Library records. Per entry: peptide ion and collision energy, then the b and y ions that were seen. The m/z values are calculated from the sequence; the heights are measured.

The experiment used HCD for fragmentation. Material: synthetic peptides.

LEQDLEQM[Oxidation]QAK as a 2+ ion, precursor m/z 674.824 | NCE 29
(147.113 270) = y1
(218.150 230) = y2
(243.134 840) = b2
(346.208 90) = y3
(371.193 240) = b3
(486.219 310) = b4
(493.244 220) = y4
(553.761 590) = y9^2+
(599.304 110) = b5
(621.302 630) = y5
(750.345 1000) = y6
(863.429 540) = y7
(978.456 910) = y8
(1106.515 740) = y9

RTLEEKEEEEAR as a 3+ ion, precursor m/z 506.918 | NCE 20
(175.119 30) = y1
(246.156 480) = y2
(375.199 80) = y3
(379.214 30) = b6^2+
(381.667 90) = y6^2+
(443.735 350) = b7^2+
(445.714 110) = y7^2+
(500.283 630) = b4
(504.241 150) = y4
(508.256 290) = b8^2+
(510.236 1000) = y8^2+
(572.778 80) = b9^2+
(629.325 350) = b5
(633.284 180) = y5
(637.299 620) = b10^2+
(681.823 30) = y11^2+
(757.420 180) = b6
(762.326 250) = y6

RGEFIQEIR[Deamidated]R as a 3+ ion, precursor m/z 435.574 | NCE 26
(175.119 110) = y1
(223.148 20) = y3^2+
(302.166 30) = b5^2+
(332.204 80) = y2
(343.172 140) = b3
(351.698 20) = y5^2+
(366.195 20) = b6^2+
(445.288 170) = y3
(490.241 1000) = b4
(574.331 370) = y4
(603.325 380) = b5
(702.389 220) = y5
(731.383 70) = b6
(860.426 30) = b7

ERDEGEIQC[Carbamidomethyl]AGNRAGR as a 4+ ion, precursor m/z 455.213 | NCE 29
(175.119 40) = y1
(232.140 10) = y2
(303.178 10) = y3
(315.675 120) = y6^2+
(351.194 260) = y7^2+
(358.646 20) = b6^2+
(368.189 20) = y10^3+
(401.178 40) = b3
(431.209 940) = y8^2+
(495.238 1000) = y9^2+
(530.221 60) = b4
(551.780 310) = y10^2+
(587.242 180) = b5
(616.302 40) = y11^2+
(716.285 840) = b6
(829.369 120) = b7
(957.427 20) = b8

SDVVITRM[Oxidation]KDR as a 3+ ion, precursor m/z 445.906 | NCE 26
(175.119 60) = y1
(203.066 220) = b2
(302.135 160) = b3
(361.192 10) = y5^2+
(401.203 30) = b4
(411.716 100) = y6^2+
(459.739 20) = b8^2+
(468.258 580) = y7^2+
(517.792 1000) = y8^2+
(567.327 790) = y9^2+
(624.840 200) = y10^2+

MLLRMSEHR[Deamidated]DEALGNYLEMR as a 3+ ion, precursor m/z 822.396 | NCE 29
(175.119 70) = y1
(245.132 40) = b2
(306.159 290) = y2
(435.202 50) = y3
(499.749 300) = b8^2+
(548.286 130) = y4
(578.292 50) = b9^2+
(635.805 380) = b10^2+
(700.326 410) = b11^2+
(735.845 490) = b12^2+
(792.387 140) = b13^2+
(820.898 50) = b14^2+
(825.392 150) = y6
(861.432 320) = b7
(882.414 1000) = y7
(995.498 480) = y8
(998.491 190) = b8
(1066.535 350) = y9
(1155.576 50) = b9
(1195.578 240) = y10
(1310.604 540) = y11

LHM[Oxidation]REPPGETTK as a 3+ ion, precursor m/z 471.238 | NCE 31
(147.113 466) = y1
(175.108 27) = y3^2+
(239.629 68) = y4^2+
(248.160 247) = y2
(251.150 1000) = b2
(277.647 68) = b4^2+
(316.666 41) = y6^2+
(342.168 466) = b5^2+
(349.208 233) = y3
(365.193 206) = y7^2+
(390.695 247) = b6^2+
(398.186 27) = b3
(439.221 41) = b7^2+
(467.732 68) = b8^2+
(478.251 41) = y4
(507.764 137) = y9^2+
(532.253 219) = b9^2+
(535.272 219) = y5
(581.282 877) = y10^2+
(582.777 110) = b10^2+
(632.325 698) = y6
(649.812 466) = y11^2+
(683.329 178) = b5
(729.378 575) = y7
(780.382 27) = b6
(858.420 27) = y8
(1063.499 14) = b9

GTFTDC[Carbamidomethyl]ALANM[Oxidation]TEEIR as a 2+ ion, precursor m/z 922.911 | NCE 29
(175.119 140) = y1
(288.203 180) = y2
(407.193 110) = b4
(417.246 180) = y3
(522.219 40) = b5
(546.288 50) = y4
(647.336 190) = y5
(662.305 50) = y11^2+
(682.250 40) = b6
(753.287 60) = b7
(794.371 150) = y6
(908.414 510) = y7
(979.451 1000) = y8
(1092.535 660) = y9
(1163.573 380) = y10
(1323.603 300) = y11
(1438.630 250) = y12
(1539.678 60) = y13

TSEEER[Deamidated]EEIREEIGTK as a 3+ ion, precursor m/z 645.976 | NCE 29
(147.113 160) = y1
(189.087 610) = b2
(305.182 180) = y3
(318.130 60) = b3
(418.266 90) = y4
(473.272 90) = y8^2+
(537.793 240) = y9^2+
(602.314 370) = y10^2+
(680.857 260) = y11^2+
(745.378 360) = y12^2+
(809.900 610) = y13^2+
(874.421 1000) = y14^2+
(917.937 290) = y15^2+